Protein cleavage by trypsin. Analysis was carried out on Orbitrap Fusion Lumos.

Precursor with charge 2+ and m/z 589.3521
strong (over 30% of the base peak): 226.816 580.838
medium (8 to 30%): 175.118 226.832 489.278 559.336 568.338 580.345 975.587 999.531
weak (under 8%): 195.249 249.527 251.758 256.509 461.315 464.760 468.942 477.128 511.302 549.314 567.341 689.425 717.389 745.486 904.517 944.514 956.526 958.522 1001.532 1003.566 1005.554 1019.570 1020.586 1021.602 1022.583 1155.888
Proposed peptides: {"[TMTpro]-RVEGTGVR": "90%"}
Elemental formula: C43[13C]7H89N15[15N]2O15
Theoretical neutral mass: 1176.6900 Da
Precursor error: -0.3 ppm
Explained intensity: 47%
Bond coverage: 4 of 7
Order not shown by the fragments: V2-E3, G4-G6
Explained peaks: 175.118 (y1), 489.278 (y5), 717.389 (y7), 461.315 (b1), 689.425 (b3), 904.517 (b6), 580.345 (p-H2O++), 580.838 (p-NH3++)